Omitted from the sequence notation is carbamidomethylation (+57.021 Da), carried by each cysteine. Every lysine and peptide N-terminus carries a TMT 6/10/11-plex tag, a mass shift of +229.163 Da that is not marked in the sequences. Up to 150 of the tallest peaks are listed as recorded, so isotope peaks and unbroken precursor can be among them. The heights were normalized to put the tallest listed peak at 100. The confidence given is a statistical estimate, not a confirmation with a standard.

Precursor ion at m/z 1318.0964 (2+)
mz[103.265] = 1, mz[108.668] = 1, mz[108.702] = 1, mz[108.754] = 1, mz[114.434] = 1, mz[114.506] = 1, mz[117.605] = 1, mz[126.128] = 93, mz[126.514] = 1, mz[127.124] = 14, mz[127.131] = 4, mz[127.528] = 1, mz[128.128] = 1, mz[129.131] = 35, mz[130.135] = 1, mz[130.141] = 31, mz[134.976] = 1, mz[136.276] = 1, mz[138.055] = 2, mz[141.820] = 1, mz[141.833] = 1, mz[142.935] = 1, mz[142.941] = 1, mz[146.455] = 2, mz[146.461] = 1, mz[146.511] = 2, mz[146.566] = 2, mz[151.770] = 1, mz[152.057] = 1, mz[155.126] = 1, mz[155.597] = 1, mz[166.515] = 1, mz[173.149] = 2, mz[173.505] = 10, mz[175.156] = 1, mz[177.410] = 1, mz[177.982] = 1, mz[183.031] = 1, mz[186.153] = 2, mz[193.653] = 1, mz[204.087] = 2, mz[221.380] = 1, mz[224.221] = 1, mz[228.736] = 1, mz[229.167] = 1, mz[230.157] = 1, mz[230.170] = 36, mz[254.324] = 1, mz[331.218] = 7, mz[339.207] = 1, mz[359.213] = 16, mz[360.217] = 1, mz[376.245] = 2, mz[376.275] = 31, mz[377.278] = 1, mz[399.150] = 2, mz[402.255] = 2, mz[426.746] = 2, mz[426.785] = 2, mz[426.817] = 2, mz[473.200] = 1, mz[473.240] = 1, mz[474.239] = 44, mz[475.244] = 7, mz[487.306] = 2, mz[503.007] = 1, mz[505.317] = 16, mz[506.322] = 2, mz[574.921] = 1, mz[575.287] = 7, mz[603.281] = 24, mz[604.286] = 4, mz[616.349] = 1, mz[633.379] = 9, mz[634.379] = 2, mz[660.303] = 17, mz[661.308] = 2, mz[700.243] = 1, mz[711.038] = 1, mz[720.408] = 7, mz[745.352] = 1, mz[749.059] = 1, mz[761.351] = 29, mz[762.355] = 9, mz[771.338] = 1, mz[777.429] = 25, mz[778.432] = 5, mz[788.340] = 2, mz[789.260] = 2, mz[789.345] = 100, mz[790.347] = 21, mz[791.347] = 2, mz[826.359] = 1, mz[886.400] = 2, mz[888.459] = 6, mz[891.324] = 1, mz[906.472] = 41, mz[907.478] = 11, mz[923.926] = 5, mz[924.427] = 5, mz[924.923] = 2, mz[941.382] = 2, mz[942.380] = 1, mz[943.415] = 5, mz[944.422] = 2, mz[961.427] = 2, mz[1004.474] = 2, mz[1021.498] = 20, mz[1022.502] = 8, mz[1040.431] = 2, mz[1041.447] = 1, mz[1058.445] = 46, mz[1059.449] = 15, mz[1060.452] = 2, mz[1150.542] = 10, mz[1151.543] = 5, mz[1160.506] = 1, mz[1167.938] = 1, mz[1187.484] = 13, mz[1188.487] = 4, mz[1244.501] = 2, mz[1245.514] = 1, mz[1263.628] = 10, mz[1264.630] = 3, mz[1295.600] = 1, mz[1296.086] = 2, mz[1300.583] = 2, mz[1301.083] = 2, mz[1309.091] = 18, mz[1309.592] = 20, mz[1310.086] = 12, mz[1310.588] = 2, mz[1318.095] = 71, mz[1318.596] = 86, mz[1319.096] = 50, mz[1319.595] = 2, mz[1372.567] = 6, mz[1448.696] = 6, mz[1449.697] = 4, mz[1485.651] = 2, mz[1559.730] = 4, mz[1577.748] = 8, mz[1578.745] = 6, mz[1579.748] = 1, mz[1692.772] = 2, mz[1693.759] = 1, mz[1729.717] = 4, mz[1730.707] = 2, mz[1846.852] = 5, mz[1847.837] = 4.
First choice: EDEGEPGDEGQLEDEGSQEK (secure, 99%)
Calculated mass: 2634.1822 Da | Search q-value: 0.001 | Protein: Transcription elongation factor A protein-like 3 (TCEAL3, Q969E4) | Protein positions: 49-68 | Protein's organism: Homo sapiens
Fragment ions: 126.13 reporter ion | 127.12 reporter ion | 127.13 reporter ion | 128.13 reporter ion | 129.13 reporter ion | 130.14 reporter ion | 130.14 reporter ion | 230.17 intact tag | 331.22 a1 | 359.21 b1 | 360.22 b1 iso1 | 376.28 y1 | 377.28 y1 iso1 | 399.15 int. EPGD | 474.24 b2 | 475.24 b2 iso1 | 487.31 y2-H2O | 505.32 y2 | 506.32 y2 iso1 | 575.29 a3 | 603.28 b3 | 604.29 b3 iso1 | 616.35 y3-NH3 | 633.38 y3 | 634.38 y3 iso1 | 660.30 b4 | 661.31 b4 iso1 | 720.41 y4 | 761.35 a5 | 762.36 a5 iso1 | 771.34 b5-H2O | 777.43 y5 | 778.43 y5 iso1 | 789.35 b5 | 790.35 b5 iso1 | 791.35 b5 iso2 | 886.40 b6 | 888.46 y6-H2O | 906.47 y6 | 907.48 y6 iso1 | 923.93 y15^2+ | 924.43 y15^2+ iso1 | 924.92 y15^2+ iso2 | 943.42 b7 | 944.42 b7 iso1 | 1004.47 y7-NH3 | 1021.50 y7 | 1022.50 y7 iso1 | 1040.43 b8-H2O | 1058.45 b8 | 1059.45 b8 iso1 | 1060.45 b8 iso2 | 1150.54 y8 | 1151.54 y8 iso1 | 1187.48 b9 | 1188.49 b9 iso1 | 1244.50 b10 | 1245.51 b10 iso1 | 1263.63 y9 | 1264.63 y9 iso1 | 1309.09 p-H2O^2+ | 1309.59 p-H2O^2+ iso1 | 1310.09 p-H2O^2+ iso2 | 1310.59 p-H2O^2+ iso3 | 1318.10 p^2+ | 1318.60 p^2+ iso1 | 1319.10 p^2+ iso2 | 1319.60 p^2+ iso3 | 1372.57 b11 | 1448.70 y11 | 1449.70 y11 iso1 | 1485.65 b12 | 1559.73 y12-H2O | 1577.75 y12 | 1578.75 y12 iso1 | 1579.75 y12 iso2 | 1692.77 y13 | 1729.72 b14 | 1730.71 b14 iso1 | 1846.85 y15

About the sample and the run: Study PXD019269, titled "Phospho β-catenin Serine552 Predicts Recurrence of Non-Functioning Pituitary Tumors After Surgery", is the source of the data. Source organism: Homo sapiens. Conditions of this sample: material: pituitary tumour tissue; clinical group: non-functioning pituitary tumour; extract: TiO2 phosphopeptide enrichment; tmt channels: non-invasive/non-recurrent (126), invasive (127, 129), recurrent (130); fraction: bRPLC fraction 7. Cleavage enzyme: trypsin. How were the spectra acquired? On LTQ Orbitrap, using HCD.